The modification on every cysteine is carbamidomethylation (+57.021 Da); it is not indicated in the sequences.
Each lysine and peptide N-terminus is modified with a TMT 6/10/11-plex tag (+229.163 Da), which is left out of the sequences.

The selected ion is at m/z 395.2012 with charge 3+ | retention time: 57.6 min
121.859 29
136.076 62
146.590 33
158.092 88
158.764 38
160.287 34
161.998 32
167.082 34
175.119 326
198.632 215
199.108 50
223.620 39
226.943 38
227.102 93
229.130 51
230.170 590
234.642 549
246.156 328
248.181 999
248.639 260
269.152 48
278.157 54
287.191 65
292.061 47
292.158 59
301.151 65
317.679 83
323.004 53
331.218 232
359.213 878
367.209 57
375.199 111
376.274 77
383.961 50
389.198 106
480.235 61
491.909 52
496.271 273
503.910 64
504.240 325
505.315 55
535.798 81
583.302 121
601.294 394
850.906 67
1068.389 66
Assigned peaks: 359.213 is b1, 230.170 is whole tag, 601.294 is y5, 246.156 is y2, 175.119 is y1, 504.240 is y4, 496.271 is b2, 248.639 is b2²⁺, 331.218 is a1, 583.302 is b3, 375.199 is y3, 389.198 is parent-H2O³⁺, 227.102 is internal PE, 158.092 is y1-NH3, 301.151 is y5²⁺, 292.158 is b3²⁺, 229.130 is y2-NH3, 199.108 is internal PE-CO
Best match: EHSPEEAR
Confidence in the match: 0.99
Modified residues: only the fixed ones
Chemical formula: C46[13C]4H79N14[15N]O18
Calculated mass: 1182.5832 Da
Protein's organism: Homo sapiens
Order not shown by the fragments: none

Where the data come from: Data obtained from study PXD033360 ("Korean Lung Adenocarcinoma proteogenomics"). Species: Homo sapiens. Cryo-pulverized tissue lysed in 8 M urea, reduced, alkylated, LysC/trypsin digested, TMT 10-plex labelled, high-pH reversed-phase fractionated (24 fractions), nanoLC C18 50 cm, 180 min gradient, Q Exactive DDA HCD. Sample details: material: lung tissue; clinical group: never-smoker lung adenocarcinoma without EGFR or ALK alteration; extract: tryptic peptides, high-pH reversed-phase fraction, global proteome; fraction: 17. Proteins were cut into peptides with trypsin. The peptide ions were fragmented by HCD; the mass spectrometer was Q Exactive.